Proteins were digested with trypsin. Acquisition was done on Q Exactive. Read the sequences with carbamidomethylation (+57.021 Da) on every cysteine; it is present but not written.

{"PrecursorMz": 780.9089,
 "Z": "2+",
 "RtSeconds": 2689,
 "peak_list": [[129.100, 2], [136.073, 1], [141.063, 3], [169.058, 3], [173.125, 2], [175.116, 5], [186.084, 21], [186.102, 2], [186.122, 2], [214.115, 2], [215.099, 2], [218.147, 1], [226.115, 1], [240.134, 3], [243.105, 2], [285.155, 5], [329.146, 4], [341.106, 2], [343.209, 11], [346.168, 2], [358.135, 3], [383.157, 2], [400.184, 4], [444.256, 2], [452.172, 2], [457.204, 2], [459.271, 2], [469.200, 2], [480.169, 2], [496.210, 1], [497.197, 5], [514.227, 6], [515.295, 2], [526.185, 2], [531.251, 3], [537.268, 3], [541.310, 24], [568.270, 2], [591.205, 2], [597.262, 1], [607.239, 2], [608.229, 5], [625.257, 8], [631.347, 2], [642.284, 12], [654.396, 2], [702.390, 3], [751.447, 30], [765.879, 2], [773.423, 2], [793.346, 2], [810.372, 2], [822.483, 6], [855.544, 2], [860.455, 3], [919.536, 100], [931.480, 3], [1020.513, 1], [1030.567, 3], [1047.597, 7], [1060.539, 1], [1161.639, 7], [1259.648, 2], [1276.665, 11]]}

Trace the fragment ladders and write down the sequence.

With a charge of 2+, the precursor at m/z 780.9089 amounts to 1559.803 Da as a neutral molecule.

y ions in order from the C-terminus, measured from water plus a proton (19.018):
y? 343.209: +324.191 = a gap of unknown composition
y? 444.256: +101.047 = T
y? 541.310: +97.054 = P
y? 654.396: +113.086 = L/I
y? 751.447: +97.051 = P
y? 822.483: +71.036 = A
y? 919.536: +97.053 = P
y? 1047.597: +128.061 = Q
y? 1161.639: +114.042 = N
y? 1276.665: +115.026 = D
MH+ exceeds the last y ion by 284.15, corresponding to a gap that fits F + H, or Q + R (order open)

The b-ion series, read from the N-terminus, with a start of 1.007 (one proton):
b? 285.155: +284.148 = a gap that fits Q + R (order open)
b? 400.184: +115.029 = D
b? 514.227: +114.043 = N
b? 642.284: +128.057 = Q
b? 810.372: +168.088 = a gap that fits A + P (order open)
b? 1020.513: +210.141 = a gap that fits L/I + P (order open)

Reading, N- to C-terminus: (284.148 Da)DNQPAPLPT(324.191 Da) (unresolved stretches are given as masses). Mass does not tell L from I, so L stands for either.

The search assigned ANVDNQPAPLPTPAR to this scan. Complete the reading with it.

Gap 284.148 -> ANV (284.148)
Gap 324.191 -> PAR (324.191)
Whole peptide: calculated 1559.806 Da, measured 1559.803.

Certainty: confident
Marked peaks: b3 (285.155), NVD internal (329.146), y3 (343.209), DNQ internal (358.135), b4-17 (383.157), b4 (400.184), y4 (444.256), VDNQ internal (457.204), b5-18 (496.210), b5-17 (497.197), b5 (514.227), y10-18^2 (515.295), y5 (541.310), b6-17 (625.257), b6 (642.284), y6 (654.396), y7 (751.447), b8-17 (793.346), b8 (810.372), y8 (822.483), y9 (919.536), b10 (1020.513), y10-17 (1030.567), y10 (1047.597), y11 (1161.639), y12-17 (1259.648), y12 (1276.665)